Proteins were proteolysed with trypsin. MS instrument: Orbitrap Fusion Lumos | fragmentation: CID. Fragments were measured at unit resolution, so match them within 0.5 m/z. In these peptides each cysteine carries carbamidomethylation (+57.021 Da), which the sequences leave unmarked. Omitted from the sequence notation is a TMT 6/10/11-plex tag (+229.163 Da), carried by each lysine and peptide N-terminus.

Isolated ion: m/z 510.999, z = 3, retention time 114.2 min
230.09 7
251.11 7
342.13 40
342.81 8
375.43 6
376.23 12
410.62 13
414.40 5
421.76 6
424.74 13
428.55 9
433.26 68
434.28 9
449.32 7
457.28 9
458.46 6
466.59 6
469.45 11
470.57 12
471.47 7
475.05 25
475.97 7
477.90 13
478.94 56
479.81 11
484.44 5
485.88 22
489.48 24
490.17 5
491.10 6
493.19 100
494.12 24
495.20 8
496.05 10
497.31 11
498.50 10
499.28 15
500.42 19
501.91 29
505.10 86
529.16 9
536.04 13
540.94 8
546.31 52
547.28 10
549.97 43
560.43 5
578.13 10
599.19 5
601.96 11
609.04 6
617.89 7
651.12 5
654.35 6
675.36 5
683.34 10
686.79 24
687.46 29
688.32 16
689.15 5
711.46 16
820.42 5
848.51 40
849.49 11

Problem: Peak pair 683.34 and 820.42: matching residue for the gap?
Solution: The difference is 137.08, which corresponds to histidine (H), residue mass 137.06.

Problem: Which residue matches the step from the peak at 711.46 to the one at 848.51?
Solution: The observed gap, 137.05, agrees with the residue mass of histidine (H), 137.06.

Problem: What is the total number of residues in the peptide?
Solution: 10 residues.

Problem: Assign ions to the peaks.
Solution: 376.23 [y1]; 433.26 [y2]; 546.31 [y3]; 683.34 [y4]; 342.13 [y4^2]; 820.42 [y5]; 410.62 [y5^2]; 496.05 [y7^2]; 601.96 [y9^2]; 654.35 [b4]; 711.46 [b5]; 848.51 [b6]; 424.74 [b6^2]; 493.19 [b7^2]; 549.97 [b8^2]; 540.94 [b8-18^2]; 505.10 [p-18^3]; 434.28 [y2 M+1]; 547.28 [y3 M+1]; 849.49 [b6 M+1]

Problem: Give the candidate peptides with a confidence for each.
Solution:
1. VIVLGHHLGK (prob. 99%)

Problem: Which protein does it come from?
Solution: Hemoglobin subunit beta-2 (P11517), residues 112 to 121; it is shared, with other genes numbering 1.